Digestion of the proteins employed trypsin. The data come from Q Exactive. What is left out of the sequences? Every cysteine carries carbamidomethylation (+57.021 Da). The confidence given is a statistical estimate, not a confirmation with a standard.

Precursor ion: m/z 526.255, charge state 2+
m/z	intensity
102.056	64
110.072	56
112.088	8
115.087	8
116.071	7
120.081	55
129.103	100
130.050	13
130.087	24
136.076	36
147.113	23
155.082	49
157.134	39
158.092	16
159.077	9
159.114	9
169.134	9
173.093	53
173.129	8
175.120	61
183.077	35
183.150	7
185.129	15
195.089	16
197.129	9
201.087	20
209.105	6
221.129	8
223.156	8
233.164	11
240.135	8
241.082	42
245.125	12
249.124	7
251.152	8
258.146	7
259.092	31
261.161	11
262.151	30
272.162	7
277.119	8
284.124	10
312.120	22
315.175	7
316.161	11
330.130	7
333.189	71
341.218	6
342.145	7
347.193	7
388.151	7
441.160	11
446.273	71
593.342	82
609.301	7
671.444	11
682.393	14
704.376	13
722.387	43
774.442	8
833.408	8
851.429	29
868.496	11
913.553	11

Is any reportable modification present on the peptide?
No reportable modification.

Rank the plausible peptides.
EAEEFLASR (confidence 0.99)

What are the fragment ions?
mz,ion
102.056,a1
112.088,R-NH3 immonium
120.081,F immonium
157.134,LA-CO internal
158.092,y1-NH3
159.077,AS internal
173.093,a2
175.120,y1
183.077,b2-H2O
185.129,LA internal
201.087,b2
233.164,FL-CO internal
241.082,EE-H2O internal
245.125,y2-NH3
249.124,EF-CO internal
259.092,EE internal
261.161,FL internal
262.151,y2
272.162,LAS internal
277.119,EF internal
312.120,b3-H2O
315.175,y3-H2O
316.161,y3-NH3
330.130,b3
333.189,y3
441.160,b4-H2O
446.273,y4
593.342,y5
704.376,y6-H2O
722.387,y6
851.429,y7